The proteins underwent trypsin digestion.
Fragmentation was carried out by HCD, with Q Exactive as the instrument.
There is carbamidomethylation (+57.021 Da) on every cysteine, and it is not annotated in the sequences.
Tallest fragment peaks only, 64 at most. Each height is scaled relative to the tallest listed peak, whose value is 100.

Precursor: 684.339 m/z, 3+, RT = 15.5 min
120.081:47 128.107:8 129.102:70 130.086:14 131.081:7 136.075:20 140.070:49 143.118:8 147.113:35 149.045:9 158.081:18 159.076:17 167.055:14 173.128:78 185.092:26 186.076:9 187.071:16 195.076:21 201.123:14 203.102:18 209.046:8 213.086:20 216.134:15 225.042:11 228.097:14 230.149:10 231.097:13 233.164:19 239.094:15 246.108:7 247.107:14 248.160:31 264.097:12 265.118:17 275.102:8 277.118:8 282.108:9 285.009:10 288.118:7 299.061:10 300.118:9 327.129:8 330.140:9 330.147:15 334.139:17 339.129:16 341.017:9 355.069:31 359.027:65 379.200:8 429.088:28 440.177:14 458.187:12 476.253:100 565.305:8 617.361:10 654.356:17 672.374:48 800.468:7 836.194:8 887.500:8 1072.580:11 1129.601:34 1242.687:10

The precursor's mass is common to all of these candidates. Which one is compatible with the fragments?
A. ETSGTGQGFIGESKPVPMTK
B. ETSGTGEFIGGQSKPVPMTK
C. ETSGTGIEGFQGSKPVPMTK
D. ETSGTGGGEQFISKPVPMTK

B fits best. Compare the matched b and y ions: 8 for A, 12 for B, 9 for C and 8 for D.

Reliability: 99%
Assignments: 476.253 (y_4) | 129.102 (y_1-H2O) | 672.374 (y_6) | 120.081 (imm F) | 147.113 (y_1) | 1129.601 (y_11) | 248.160 (y_2) | 213.086 (b_2-H2O) | 203.102 (a_2) | 334.139 (int(GEF)) | 330.147 (int(PMT)) | 130.086 (y_1-NH3) | 228.097 (int(TSG-H2O)) | 231.097 (b_2) | 458.187 (b_5-H2O) | 1072.580 (y_10) | 230.149 (y_2-H2O) | 1242.687 (y_12) | 330.140 (int(GGQS)) | 300.118 (b_3-H2O) | 379.200 (y_3) | 887.500 (y_8) | 565.305 (y_11++) | 800.468 (y_7) | 288.118 (int(TGE)) | 246.108 (int(TSG))